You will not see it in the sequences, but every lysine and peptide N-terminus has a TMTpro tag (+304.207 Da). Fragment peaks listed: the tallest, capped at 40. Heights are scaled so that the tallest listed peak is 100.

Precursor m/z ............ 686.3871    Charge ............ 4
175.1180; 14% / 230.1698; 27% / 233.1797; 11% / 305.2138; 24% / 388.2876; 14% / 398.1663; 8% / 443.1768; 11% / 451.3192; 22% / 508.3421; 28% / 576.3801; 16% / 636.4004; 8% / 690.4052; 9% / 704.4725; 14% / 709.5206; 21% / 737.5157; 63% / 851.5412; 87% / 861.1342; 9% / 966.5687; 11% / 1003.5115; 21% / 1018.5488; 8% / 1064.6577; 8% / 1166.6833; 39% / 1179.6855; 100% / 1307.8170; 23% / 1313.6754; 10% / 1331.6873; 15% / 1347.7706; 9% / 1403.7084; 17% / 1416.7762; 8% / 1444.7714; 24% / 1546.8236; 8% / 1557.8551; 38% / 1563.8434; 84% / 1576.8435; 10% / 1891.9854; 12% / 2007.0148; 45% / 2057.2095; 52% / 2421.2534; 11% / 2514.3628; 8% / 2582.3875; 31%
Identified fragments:
ion	m/z
y(1)	175.1180
y(3)	704.4725
y(4)	851.5412
y(5)	966.5687
y(7)	1166.6833
y(11)	1563.8434
y(15) 2+	1003.5115
b(1)	737.5157
b(4)	1064.6577
b(5)	1179.6855
b(7)	1347.7706
b(9)	1576.8435
b(12)	1891.9854
y(11)-NH3	1546.8236
a(1)	709.5206
int(DPAN)	398.1663
int(PTED)	443.1768
whole tag	305.2138
Matches:
1. KPTEDPANDTVDFPKR [99%]
Mods: only the fixed ones
Molecular formula: C103[13C]21H199N25[15N]6O37
Mass error: +0.8 ppm
Explained intensity: 56%
Observed mass: 2741.519 Da
Residues whose order the peaks leave open: P2-E4, P6-A7, N8-D9, T10-V11, P14-K15

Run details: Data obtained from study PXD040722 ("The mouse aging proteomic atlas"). The origin of the sample is Mus musculus. Sample details: strain: C57BL/6J; genotype: wild type; mixed in run: ages 6, 15, 24 and 30 months. enzyme=trypsin. Mass spectrometer used: Orbitrap Fusion Lumos.